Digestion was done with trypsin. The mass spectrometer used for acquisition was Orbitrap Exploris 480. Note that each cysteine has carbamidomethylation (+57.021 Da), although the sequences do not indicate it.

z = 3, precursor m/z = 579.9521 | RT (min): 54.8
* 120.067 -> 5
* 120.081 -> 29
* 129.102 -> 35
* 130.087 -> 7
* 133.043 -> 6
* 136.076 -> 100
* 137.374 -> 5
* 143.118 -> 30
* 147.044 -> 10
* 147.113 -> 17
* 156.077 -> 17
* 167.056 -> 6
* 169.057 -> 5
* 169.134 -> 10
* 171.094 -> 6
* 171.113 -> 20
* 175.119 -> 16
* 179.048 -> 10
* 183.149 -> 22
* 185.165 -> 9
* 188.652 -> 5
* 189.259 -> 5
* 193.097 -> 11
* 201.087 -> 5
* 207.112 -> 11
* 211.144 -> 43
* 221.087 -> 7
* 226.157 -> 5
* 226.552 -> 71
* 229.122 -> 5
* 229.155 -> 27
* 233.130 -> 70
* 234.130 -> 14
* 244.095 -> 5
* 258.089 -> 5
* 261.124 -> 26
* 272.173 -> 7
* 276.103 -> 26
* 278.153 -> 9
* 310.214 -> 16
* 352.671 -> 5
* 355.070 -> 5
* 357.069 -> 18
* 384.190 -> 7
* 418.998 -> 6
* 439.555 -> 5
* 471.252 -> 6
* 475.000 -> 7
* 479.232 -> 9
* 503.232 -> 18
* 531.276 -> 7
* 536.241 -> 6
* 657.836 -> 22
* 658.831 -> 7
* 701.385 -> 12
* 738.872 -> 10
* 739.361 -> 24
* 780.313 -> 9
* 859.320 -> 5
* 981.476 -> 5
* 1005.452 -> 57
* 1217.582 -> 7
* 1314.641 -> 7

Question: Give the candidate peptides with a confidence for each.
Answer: YPYPLVPKEDEEMK
Estimated confidence: 0.99

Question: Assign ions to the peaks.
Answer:
y1-H2O	129.102
y1-NH3	130.087
imm Y	136.076
y1	147.113
a2	233.130
b2	261.124
y2	278.153
internal PLV	310.214
b8-NH3 2+	471.252
y8 2+	503.232
y4	536.241
y11 2+	657.836
y12 2+	739.361
y6	780.313
y8	1005.452
y11	1314.641

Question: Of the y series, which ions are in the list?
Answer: y1, y2, y4, y6, y8, y11 and y12.

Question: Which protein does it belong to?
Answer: Cysteine--tRNA ligase (cysS, A0ABX5QPI2), residues 332 to 345.